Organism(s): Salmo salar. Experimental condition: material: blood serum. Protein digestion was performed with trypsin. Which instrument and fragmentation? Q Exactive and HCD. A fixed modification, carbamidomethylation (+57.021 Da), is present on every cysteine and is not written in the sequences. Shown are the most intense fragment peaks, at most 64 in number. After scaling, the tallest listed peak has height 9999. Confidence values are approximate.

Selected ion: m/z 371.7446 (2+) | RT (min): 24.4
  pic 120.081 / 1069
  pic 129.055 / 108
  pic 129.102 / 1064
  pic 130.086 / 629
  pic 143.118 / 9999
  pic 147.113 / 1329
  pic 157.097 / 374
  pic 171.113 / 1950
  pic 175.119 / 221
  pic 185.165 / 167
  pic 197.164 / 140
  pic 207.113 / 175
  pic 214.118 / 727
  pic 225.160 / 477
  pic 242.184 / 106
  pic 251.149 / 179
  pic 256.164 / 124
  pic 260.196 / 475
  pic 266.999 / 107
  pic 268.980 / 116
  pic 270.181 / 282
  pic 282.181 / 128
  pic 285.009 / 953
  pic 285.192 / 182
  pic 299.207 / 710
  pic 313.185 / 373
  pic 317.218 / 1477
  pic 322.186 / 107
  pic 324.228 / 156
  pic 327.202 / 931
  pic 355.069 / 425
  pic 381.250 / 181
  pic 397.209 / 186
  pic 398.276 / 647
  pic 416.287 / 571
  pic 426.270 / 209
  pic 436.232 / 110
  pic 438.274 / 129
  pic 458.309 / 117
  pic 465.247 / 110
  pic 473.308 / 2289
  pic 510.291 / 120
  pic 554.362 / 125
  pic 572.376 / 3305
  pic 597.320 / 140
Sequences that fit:
#1 GIVGVGLK, probability 0.99
Calculated monoisotopic mass: 741.4749 Da
Error: -0.3 ppm
Share of listed intensity explained: 82%
Bonds covered: 6 of 7
Protein's organism: Salmo salar
Marked peaks: {"129.102": "y1-18", "130.086": "y1-17", "143.118": "a2", "147.113": "y1", "157.097": "VG internal", "171.113": "b2", "214.118": "GVG internal", "242.184": "a3", "256.164": "VGV internal", "260.196": "y2", "270.181": "b3", "299.207": "y3-18", "313.185": "VGVG internal", "317.218": "y3", "327.202": "b4", "398.276": "y4-18", "416.287": "y4", "426.270": "b5", "473.308": "y5", "572.376": "y6"}